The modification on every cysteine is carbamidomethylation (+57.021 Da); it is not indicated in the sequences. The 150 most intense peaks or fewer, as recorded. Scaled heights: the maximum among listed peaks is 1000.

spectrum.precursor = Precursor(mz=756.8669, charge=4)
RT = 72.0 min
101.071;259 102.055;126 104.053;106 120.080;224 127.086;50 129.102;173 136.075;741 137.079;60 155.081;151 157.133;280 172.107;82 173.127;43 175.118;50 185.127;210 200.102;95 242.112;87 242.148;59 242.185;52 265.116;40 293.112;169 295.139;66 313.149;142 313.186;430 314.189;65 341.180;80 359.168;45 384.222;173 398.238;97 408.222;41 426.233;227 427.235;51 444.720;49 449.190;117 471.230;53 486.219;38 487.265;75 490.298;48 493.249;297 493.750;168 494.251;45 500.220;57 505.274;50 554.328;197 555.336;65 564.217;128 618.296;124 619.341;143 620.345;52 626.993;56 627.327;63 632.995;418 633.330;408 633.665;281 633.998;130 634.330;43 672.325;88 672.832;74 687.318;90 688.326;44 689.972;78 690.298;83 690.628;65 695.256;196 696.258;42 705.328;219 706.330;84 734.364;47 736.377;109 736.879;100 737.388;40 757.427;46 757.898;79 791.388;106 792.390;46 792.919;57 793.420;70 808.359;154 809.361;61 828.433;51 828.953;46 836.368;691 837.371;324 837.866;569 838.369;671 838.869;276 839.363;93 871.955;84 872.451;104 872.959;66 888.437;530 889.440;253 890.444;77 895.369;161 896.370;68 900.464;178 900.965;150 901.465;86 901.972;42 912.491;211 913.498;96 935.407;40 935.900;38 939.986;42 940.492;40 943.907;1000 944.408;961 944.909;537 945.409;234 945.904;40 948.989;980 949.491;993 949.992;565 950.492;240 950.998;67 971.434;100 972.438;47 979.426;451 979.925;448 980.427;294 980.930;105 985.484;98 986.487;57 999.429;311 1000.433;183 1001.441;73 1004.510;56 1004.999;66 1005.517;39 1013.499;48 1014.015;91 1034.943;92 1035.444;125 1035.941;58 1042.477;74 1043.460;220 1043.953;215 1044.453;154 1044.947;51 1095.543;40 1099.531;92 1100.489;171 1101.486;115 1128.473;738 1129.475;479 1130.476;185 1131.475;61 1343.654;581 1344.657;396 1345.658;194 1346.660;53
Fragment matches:
175.12,y1+
490.30,y4+
619.34,y5+
734.36,y6+
791.39,y7+
888.44,y8+
444.72,y8++
985.48,y9+
493.25,y9++
1099.53,y11+
1343.65,y13+
672.33,y13++
736.38,y14++
792.92,y15++
828.43,y16++
871.96,y17++
900.46,y18++
948.99,y19++
633.00,y19+++
471.23,b4+
618.30,b5+
705.33,b6+
836.37,b7+
999.43,b8+
500.22,b8++
1128.47,b9+
939.99,y19-H2O++
1004.51,y20-H2O++
1005.00,y20-NH3++
687.32,b6-H2O+
971.43,a8+
127.09,PG-CO internal
155.08,PG internal
172.11,QA-CO internal
200.10,QA internal
242.11,PGS internal
242.19,LK internal
265.12,YE-CO internal
293.11,YE internal
313.15,PGSA internal
359.17,PFGG internal
426.23,PGSAL internal
554.33,PGSALK internal
101.07,imm Q
102.06,imm E
104.05,imm M
120.08,imm F
136.08,imm Y
137.08,imm Y isotope
427.24,PGSAL internal isotope
493.75,y9++ isotope
494.25,y9++ 2nd isotope
555.34,PGSALK internal isotope
620.35,y5+ isotope
633.33,y19+++ isotope
633.67,y19+++ 2nd isotope
634.00,y19+++ 3rd isotope
672.83,y13++ isotope
688.33,b6-H2O+ isotope
706.33,b6+ isotope
736.88,y14++ isotope
792.39,y7+ isotope
793.42,y15++ isotope
837.37,b7+ isotope
872.45,y17++ isotope
872.96,y17++ 2nd isotope
889.44,y8+ isotope
890.44,y8+ 2nd isotope
900.97,y18++ isotope
901.47,y18++ 2nd isotope
901.97,y18++ 3rd isotope
940.49,y19-H2O++ isotope
949.49,y19++ isotope
949.99,y19++ 2nd isotope
950.49,y19++ 3rd isotope
972.44,a8+ isotope
986.49,y9+ isotope
1000.43,b8+ isotope
1001.44,b8+ 2nd isotope
1129.48,b9+ isotope
1130.48,b9+ 2nd isotope
1131.48,b9+ 3rd isotope
1344.66,y13+ isotope
1345.66,y13+ 2nd isotope
1346.66,y13+ 3rd isotope
Shortlist:
1) DRQAFSMYEPGSALKPFGGPPGDELTTR, probability 0.99
PTMs: none
Precursor error: -2.1 ppm
Matched intensity: 59%
Observed mass: 3023.438 Da
Order not fixed by the main ion series: D1-A4, P16-F17, L25-T27
Further peaks fit a co-eluting peptide: ALQAPDPTRDYFSLMDCNR, charge 3, m/z 757.35; its peaks: b2+ 185.13, b3+ 313.19, b4+ 384.22, y3+ 449.19, y4+ 564.22, y5+ 695.26, y7+ 895.37

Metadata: Organism of origin: Homo sapiens. Experimental condition: extract: whole proteome; method: triplex SILAC (light/medium/heavy), basic reversed-phase fractionation, Q Exactive; silac mix: light lenalidomide 1 uM, medium lenalidomide 10 uM, heavy DMSO; fraction: 14. Proteins were digested with trypsin. Fragmentation technique: HCD.